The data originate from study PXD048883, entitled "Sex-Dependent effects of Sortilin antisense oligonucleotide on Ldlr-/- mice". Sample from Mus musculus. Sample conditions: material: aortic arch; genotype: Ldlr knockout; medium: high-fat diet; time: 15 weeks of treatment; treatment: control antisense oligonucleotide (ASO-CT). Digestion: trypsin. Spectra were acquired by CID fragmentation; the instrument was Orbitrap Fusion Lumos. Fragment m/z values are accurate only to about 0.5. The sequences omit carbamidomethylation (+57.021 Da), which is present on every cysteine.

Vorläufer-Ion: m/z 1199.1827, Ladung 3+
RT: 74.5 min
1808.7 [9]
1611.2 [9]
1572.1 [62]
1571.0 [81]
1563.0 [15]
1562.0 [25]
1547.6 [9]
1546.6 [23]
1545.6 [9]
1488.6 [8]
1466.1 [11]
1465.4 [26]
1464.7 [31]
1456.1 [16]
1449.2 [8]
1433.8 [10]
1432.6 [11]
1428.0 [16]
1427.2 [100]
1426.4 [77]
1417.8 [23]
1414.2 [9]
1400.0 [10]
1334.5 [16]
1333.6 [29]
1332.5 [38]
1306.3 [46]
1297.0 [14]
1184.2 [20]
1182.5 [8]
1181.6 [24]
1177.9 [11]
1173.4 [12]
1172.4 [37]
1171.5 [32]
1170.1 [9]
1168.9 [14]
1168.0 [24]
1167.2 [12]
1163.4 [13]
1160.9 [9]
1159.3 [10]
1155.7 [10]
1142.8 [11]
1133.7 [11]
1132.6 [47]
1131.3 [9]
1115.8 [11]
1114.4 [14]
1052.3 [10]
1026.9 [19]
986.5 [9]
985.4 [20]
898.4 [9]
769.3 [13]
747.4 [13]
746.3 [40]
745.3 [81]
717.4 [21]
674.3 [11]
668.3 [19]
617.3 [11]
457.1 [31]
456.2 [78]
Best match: REAPYGAPPFDMPDFEDDGGPYGESETPDPPSR
Est. probability: 99%
Modified residues: none
Elemental formula: C157H219N39O57S
Calculated mass: 3594.5158 Da
Precursor error: +2.9 ppm
Backbone bonds with an ion: 15 of 32
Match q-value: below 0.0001
From protein: Latent-transforming growth factor beta-binding protein 4 (Ltbp4, Q8K4G1)
Residues: 1504-1536
Order taken from the database: R1-Y5, P8-M12, P13-D14, F15-D18, G20-P21, P28-D29, P30-R33
Assigned peaks:
1808.7 [9] [unknown]
1611.2 [9] [unknown]
1572.1 [62] [unknown]
1571.0 [81] [b29++]
1563.0 [15] [unknown]
1562.0 [25] [unknown]
1547.6 [9] [unknown]
1546.6 [23] [unknown]
1545.6 [9] [y15]
1488.6 [8] [y14]
1466.1 [11] [unknown]
1465.4 [26] [unknown]
1464.7 [31] [b27++]
1456.1 [16] [b27-NH3++ or b27-H2O++]
1449.2 [8] [unknown]
1433.8 [10] [unknown]
1432.6 [11] [unknown]
1428.0 [16] [unknown]
1427.2 [100] [unknown]
1426.4 [77] [y26++]
1417.8 [23] [unknown]
1414.2 [9] [b26++]
1400.0 [10] [unknown]
1334.5 [16] [y12]
1333.6 [29] [b12 isotope]
1332.5 [38] [b12]
1306.3 [46] [b24++]
1297.0 [14] [b24-H2O++]
1184.2 [20] [unknown]
1182.5 [8] [unknown]
1181.6 [24] [unknown]
1177.9 [11] [unknown]
1173.4 [12] [unknown]
1172.4 [37] [unknown]
1171.5 [32] [y11]
1170.1 [9] [unknown]
1168.9 [14] [unknown]
1168.0 [24] [unknown]
1167.2 [12] [unknown]
1163.4 [13] [unknown]
1160.9 [9] [unknown]
1159.3 [10] [unknown]
1155.7 [10] [unknown]
1142.8 [11] [unknown]
1133.7 [11] [unknown]
1132.6 [47] [y21++]
1131.3 [9] [b21++]
1115.8 [11] [unknown]
1114.4 [14] [y10]
1052.3 [10] [unknown]
1026.9 [19] [y19++]
986.5 [9] [y9 isotope]
985.4 [20] [y9]
898.4 [9] [y8]
769.3 [13] [y7]
747.4 [13] [unknown]
746.3 [40] [b7 isotope]
745.3 [81] [b7]
717.4 [21] [unknown]
674.3 [11] [b6]
668.3 [19] [y6]
617.3 [11] [b5]
457.1 [31] [y4 isotope]
456.2 [78] [y4]